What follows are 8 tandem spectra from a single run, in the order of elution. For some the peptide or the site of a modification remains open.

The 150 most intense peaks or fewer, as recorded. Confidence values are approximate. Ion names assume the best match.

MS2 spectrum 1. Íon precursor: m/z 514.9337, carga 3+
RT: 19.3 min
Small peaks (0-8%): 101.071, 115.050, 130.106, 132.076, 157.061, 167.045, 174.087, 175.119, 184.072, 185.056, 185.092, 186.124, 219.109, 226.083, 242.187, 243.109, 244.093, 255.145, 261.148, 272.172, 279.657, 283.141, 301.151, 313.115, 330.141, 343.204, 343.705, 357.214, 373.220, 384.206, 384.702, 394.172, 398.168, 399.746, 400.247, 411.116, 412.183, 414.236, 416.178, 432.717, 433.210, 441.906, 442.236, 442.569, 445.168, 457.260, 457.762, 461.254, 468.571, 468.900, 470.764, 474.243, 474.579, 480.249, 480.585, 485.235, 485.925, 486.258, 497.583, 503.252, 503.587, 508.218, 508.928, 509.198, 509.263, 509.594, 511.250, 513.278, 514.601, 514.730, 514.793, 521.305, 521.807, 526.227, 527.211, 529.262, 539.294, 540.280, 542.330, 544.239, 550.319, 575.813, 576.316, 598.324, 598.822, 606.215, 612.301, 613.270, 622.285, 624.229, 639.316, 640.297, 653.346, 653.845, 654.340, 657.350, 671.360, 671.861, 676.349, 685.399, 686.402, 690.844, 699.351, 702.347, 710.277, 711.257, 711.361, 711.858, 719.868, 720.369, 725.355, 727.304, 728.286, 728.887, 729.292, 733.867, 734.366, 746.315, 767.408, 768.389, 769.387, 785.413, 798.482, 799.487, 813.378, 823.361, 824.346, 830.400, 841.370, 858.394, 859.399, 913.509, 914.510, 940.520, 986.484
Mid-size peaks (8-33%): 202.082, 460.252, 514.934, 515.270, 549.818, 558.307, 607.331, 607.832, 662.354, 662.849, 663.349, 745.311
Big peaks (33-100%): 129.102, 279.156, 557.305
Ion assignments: 175.119 y1; 272.172 y2; 373.220 y3; 460.252 y4; 557.305 y5; 279.156 y5^2+; 685.399 y6; 343.204 y6^2+; 798.482 y7; 399.746 y7^2+; 913.509 y8; 457.260 y8^2+; 521.305 y9^2+; 549.818 y10^2+; 607.331 y11^2+; 671.360 y12^2+; 485.925 y13^3+; 202.082 b2; 330.141 b3; 445.168 b4; 745.311 b7; 858.394 b8; 986.484 b9; 255.145 y2-NH3; 539.294 y5-H2O; 540.280 y5-NH3; 598.324 y11-H2O^2+; 662.354 y12-H2O^2+; 662.849 y12-NH3^2+; 719.868 y13-NH3^2+; 184.072 b2-H2O; 185.056 b2-NH3; 313.115 b3-NH3; 727.304 b7-H2O; 728.286 b7-NH3; 841.370 b8-NH3; 485.235 b9-NH3^2+; 174.087 a2; 830.400 a8; 508.928 precursor-H2O^3+; 509.263 precursor-NH3^3+; 514.934 precursor^3+; 185.092 PS internal; 186.124 GK internal; 242.187 LK internal; 243.109 NQ internal; 244.093 QN(deam) internal; 301.151 N(deam)GK internal; 357.214 KDL internal; 414.236 GKDL internal; 416.178 N(deam)GKD internal; 101.071 immonium Q; 279.657 y5^2+ isotope; 343.705 y6^2+ isotope; 400.247 y7^2+ isotope; 457.762 y8^2+ isotope; 461.254 y4 isotope; 486.258 y13^3+ isotope; 509.594 precursor-NH3^3+ isotope; 515.270 precursor^3+ isotope; 521.807 y9^2+ isotope; 550.319 y10^2+ isotope; 558.307 y5 isotope; 598.822 y11-H2O^2+ isotope; 607.832 y11^2+ isotope; 663.349 y12-NH3^2+ isotope; 671.861 y12^2+ isotope; 686.402 y6 isotope; 720.369 y13-NH3^2+ isotope; 729.292 b7-NH3 isotope; 746.315 b7 isotope; 799.487 y7 isotope; 859.399 b8 isotope; 914.510 y8 isotope
Top candidate: SNQN(deam)GKDLKPSTPR
ID confidence: 99%
Close rivals: none close

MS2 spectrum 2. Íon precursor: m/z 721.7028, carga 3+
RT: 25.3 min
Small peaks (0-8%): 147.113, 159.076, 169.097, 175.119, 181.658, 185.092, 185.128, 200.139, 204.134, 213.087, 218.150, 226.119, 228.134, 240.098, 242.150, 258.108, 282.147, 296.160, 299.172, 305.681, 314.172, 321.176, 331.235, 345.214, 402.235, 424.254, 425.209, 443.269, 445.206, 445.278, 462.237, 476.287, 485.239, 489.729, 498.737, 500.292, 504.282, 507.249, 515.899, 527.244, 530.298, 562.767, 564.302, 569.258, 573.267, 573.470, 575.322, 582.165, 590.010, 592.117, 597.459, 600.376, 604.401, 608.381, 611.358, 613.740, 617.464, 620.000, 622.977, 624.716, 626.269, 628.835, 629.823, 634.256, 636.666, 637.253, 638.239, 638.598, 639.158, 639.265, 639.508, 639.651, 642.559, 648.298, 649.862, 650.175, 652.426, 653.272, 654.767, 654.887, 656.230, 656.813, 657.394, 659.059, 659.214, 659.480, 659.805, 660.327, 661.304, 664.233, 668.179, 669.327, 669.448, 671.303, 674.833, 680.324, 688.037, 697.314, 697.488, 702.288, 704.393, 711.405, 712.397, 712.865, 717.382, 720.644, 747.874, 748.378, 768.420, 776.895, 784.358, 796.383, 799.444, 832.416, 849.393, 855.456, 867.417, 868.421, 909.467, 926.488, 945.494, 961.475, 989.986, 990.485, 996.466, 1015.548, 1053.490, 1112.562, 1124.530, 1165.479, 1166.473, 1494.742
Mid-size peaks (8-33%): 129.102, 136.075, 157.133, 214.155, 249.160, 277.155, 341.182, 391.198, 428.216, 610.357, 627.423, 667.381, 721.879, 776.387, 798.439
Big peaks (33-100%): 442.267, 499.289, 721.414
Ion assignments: 147.113 y1; 345.214 y3; 442.267 y4; 610.357 y6; 305.681 y6^2+; 711.405 y7; 798.439 y8; 926.488 y9; 1494.742 y15; 747.874 y15^2+; 989.986 y19^2+; 660.327 y19^3+; 185.128 b2; 129.102 y1-H2O; 424.254 y4-H2O; 909.467 y9-NH3; 157.133 a2; 282.147 SPP internal; 296.160 PPT internal; 485.239 PD(cam)KS internal; 569.258 PPSSAE internal; 443.269 y4 isotope; 611.358 y6 isotope; 748.378 y15^2+ isotope; 799.444 y8 isotope; 990.485 y19^2+ isotope
Top candidate: ALPD(cam)KSPPSSAEQSTPAPPTK
ID confidence: 15%
Close rivals: ALPDKSPPSSAE(cam)QSTPAPPTK (15%); ALPDK(cam)SPPSSAEQSTPAPPTK (5%)

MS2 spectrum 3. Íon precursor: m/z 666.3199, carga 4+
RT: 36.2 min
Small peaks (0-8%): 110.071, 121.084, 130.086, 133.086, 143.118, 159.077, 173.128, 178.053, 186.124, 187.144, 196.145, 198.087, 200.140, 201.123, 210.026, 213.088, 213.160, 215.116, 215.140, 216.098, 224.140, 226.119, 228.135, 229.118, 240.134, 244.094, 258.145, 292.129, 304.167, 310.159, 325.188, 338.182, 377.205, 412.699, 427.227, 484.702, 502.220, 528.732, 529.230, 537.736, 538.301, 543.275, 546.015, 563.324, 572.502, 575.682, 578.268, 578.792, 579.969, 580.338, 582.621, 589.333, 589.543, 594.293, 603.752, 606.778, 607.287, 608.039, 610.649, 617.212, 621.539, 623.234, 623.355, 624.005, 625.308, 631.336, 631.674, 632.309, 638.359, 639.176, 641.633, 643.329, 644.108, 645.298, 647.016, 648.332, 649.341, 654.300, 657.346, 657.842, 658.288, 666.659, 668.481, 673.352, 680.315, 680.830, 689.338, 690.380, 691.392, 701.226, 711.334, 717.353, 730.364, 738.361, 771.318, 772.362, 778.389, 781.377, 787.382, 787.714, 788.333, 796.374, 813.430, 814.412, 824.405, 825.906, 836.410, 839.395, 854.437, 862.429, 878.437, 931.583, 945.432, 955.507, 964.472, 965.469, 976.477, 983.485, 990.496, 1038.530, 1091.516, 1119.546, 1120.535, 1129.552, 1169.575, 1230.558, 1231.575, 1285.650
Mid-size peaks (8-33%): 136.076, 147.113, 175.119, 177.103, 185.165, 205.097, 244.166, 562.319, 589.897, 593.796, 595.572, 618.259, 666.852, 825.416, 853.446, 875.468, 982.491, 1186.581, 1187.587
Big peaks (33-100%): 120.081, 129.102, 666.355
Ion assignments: none made
Top candidate: none found

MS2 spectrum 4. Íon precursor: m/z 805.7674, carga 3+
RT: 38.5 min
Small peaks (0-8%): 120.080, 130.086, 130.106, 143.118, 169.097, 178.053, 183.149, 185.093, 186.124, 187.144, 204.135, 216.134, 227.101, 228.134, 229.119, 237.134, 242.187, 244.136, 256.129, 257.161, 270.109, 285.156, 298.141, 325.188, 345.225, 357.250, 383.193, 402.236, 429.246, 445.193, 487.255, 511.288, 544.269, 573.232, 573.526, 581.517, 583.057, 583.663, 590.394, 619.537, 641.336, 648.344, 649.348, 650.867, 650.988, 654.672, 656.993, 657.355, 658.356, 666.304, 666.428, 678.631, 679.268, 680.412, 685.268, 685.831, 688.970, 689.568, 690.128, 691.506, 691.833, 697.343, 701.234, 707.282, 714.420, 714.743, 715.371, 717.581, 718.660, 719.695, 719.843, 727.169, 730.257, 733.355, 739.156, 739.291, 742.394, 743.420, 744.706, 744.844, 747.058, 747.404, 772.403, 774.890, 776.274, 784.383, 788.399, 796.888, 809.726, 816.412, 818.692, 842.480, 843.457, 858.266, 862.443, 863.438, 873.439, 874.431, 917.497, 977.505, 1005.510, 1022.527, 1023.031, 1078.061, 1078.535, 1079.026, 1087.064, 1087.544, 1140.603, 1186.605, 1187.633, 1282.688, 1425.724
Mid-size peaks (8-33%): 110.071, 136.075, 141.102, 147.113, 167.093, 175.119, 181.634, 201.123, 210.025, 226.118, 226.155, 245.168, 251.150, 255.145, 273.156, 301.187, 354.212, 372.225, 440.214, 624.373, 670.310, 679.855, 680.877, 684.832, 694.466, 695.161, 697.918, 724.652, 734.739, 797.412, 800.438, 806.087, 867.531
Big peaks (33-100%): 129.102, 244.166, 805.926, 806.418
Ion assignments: 147.113 y1; 244.166 y2; 357.250 y3; 867.531 y8; 800.438 y14^2+; 1022.527 y18^2+; 273.156 b3; 372.225 b4; 487.255 b5; 715.371 b7; 816.412 b8; 1140.603 b11; 774.890 b14^2+; 129.102 y1-H2O; 130.086 y1-NH3; 226.155 y2-H2O; 255.145 b3-H2O; 256.129 b3-NH3; 354.212 b4-H2O; 697.343 b7-H2O; 1078.061 b20-NH3^2+; 270.109 GPD internal; 325.188 PQV internal; 383.193 GPDL internal; 440.214 PQVD internal; 445.193 DIDT internal; 110.071 immonium H; 130.106 y1-H2O isotope; 245.168 y2 isotope; 1023.031 y18^2+ isotope
Top candidate: GSKVDIDTPQVDVH(cam)GPDLKIPK
ID confidence: 15%
Close rivals: GSKVDIDTPQVD(cam)VHGPDLKIPK (10%); GSKVDIDTPQVDVHGPD(cam)LKIPK (5%)

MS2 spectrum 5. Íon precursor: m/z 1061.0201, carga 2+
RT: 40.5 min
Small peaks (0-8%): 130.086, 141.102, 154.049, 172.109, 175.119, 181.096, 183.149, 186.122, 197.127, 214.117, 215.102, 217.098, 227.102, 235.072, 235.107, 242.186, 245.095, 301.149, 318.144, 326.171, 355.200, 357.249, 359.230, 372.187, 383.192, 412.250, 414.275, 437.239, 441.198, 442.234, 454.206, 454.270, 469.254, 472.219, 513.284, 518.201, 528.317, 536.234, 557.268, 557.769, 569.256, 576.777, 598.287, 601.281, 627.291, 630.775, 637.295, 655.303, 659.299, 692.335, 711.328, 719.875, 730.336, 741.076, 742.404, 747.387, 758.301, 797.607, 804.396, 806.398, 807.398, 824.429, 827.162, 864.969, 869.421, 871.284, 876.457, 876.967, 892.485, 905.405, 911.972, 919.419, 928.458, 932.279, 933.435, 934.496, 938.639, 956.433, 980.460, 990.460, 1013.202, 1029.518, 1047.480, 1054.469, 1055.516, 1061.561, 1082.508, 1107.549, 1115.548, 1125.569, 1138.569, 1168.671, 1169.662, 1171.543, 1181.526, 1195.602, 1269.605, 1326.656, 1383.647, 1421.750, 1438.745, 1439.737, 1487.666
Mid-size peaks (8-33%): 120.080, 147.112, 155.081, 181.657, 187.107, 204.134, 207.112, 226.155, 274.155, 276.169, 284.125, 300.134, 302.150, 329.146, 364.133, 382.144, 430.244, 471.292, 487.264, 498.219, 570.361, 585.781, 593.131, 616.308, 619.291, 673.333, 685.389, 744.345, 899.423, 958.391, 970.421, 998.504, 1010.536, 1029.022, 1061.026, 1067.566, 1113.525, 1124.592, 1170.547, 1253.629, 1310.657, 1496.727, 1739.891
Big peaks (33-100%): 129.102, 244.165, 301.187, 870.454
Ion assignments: 147.112 y1; 244.165 y2; 357.249 y3; 471.292 y4; 570.361 y5; 685.389 y6; 1067.566 y9; 1124.592 y10; 1253.629 y11; 1310.657 y12; 1438.745 y13; 719.875 y13^2+; 1739.891 y16; 870.454 y16^2+; 235.107 b2; 382.144 b3; 1054.469 b10; 129.102 y1-H2O; 130.086 y1-NH3; 226.155 y2-H2O; 454.270 y4-NH3; 217.098 b2-H2O; 318.144 b3-CH4SO; 364.133 b3-H2O; 472.219 b5-CH4SO; 518.201 b5-H2O; 619.291 b6-CH4SO; 747.387 b7-CH4SO; 990.460 b10-CH4SO; 207.112 a2; 1029.022 precursor-CH4SO^2+; 284.125 EGP internal; 302.150 PGF internal; 329.146 DVN internal; 372.187 KGEG internal; 383.192 PE(cam)V internal; 430.244 PGFK internal; 487.264 PGFKG internal; 498.219 PE(cam)VD internal; 616.308 PGFKGE internal; 711.328 PE(cam)VDVN internal; 120.080 immonium F; 1029.518 precursor-CH4SO^2+ isotope; 1439.737 y13 isotope
Top candidate: FSM(ox)PGFKGEGPE(cam)VDVNLPK
ID confidence: 40%
Close rivals: FSM(ox)PGFKGEGPEVD(cam)VNLPK (25%); FSM(ox)PGFKGE(cam)GPEVDVNLPK (5%)

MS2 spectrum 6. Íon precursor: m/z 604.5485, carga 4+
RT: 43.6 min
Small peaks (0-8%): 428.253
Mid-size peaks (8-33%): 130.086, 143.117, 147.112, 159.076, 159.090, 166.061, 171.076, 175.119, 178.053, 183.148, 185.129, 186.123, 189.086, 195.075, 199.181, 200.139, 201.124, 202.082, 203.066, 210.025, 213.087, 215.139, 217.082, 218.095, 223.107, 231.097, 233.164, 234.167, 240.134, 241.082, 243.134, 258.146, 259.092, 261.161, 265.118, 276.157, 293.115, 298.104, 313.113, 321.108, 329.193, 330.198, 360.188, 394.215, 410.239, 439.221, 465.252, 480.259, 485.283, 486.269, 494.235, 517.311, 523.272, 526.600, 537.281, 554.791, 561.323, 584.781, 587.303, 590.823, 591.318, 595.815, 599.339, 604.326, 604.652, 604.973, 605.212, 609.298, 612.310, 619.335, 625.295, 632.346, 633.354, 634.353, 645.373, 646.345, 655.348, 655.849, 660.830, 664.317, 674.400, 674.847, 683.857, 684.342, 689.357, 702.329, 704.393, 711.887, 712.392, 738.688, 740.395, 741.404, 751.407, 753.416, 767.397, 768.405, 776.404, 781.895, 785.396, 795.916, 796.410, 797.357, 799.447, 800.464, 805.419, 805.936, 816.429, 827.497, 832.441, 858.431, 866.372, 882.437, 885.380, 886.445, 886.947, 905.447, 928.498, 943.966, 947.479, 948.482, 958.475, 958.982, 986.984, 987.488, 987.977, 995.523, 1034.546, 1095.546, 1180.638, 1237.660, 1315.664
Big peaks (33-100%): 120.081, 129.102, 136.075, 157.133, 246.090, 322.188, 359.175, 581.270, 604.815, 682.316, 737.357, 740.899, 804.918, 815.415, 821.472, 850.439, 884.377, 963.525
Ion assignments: 147.112 y1; 276.157 y2; 439.221 y3; 625.295 y4; 882.437 y6; 995.523 y7; 1180.638 y9; 590.823 y9^2+; 394.215 y9^3+; 683.857 y10^2+; 740.395 y11^2+; 804.918 y12^2+; 886.445 y13^2+; 986.984 y15^2+; 185.129 b2; 129.102 y1-H2O; 130.086 y1-NH3; 258.146 y2-H2O; 674.847 y10-H2O^2+; 795.916 y12-H2O^2+; 702.329 b12-NH3^2+; 157.133 a2; 136.075 immonium Y; 159.090 immonium W; 740.899 y11^2+ isotope; 741.404 y11^2+ 2nd isotope; 805.419 y12^2+ isotope; 886.947 y13^2+ isotope; 987.488 y15^2+ isotope
Top candidate: ALEESNYELE(cam)GKIKEWYEK
ID confidence: 30%
Close rivals: ALEESNYELEGK(cam)IKEWYEK (25%); ALEESNYE(cam)LEGKIKEWYEK (15%)

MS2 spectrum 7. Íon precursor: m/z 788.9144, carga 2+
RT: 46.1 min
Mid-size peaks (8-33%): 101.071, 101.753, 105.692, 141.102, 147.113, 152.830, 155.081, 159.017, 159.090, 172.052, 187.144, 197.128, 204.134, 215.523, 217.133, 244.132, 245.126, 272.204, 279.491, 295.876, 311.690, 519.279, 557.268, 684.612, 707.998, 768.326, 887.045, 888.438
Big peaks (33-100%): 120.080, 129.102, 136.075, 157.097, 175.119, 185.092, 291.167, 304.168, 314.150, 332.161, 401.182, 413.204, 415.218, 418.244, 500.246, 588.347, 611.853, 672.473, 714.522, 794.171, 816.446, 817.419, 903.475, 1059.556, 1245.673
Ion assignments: 147.113 y1; 519.279 y4; 816.446 y7; 903.475 y8; 1059.556 y10; 1245.673 y12; 185.092 b2; 332.161 b3; 129.102 y1-H2O; 314.150 b3-H2O; 401.182 b4-H2O; 500.246 b5-H2O; 557.268 b6-H2O; 157.097 a2; 304.168 a3; 120.080 immonium F
Top candidate: SPFSVGVSPSLD(cam)LSK
ID confidence: 40%
Close rivals: SPFSVGVSPSLDLSK(cam) (10%)

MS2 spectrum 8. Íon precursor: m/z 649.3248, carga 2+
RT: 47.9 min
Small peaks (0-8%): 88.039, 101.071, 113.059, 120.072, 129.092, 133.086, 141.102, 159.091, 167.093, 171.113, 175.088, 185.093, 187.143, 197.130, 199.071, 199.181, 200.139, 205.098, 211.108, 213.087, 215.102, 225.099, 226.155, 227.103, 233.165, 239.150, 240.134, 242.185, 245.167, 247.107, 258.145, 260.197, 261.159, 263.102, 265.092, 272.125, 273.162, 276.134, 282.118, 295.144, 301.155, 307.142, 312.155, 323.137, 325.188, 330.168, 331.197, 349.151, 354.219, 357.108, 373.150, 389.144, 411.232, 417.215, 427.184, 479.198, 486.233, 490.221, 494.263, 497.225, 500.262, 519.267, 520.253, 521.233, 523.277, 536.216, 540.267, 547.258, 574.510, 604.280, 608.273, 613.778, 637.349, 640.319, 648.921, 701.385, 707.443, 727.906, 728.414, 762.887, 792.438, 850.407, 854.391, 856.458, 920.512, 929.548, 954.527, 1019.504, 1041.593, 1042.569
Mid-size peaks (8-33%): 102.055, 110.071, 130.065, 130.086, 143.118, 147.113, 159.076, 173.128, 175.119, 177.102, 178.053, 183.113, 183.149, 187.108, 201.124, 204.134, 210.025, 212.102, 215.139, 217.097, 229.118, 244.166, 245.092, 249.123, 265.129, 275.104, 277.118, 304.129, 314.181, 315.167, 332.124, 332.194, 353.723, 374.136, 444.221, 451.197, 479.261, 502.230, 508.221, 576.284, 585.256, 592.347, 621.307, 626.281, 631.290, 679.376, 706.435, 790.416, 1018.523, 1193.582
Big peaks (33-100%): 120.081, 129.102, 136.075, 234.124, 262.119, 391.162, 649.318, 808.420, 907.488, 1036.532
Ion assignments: none made
Top candidate: not identified

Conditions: Sample from Mus musculus. Sample details: material: keratinocytes; genotype: Cre-inducible TurboID-MAP3K1 transgenic. Enzymatic digestion was performed using trypsin. Spectra were acquired by HCD fragmentation; the instrument was Orbitrap Eclipse.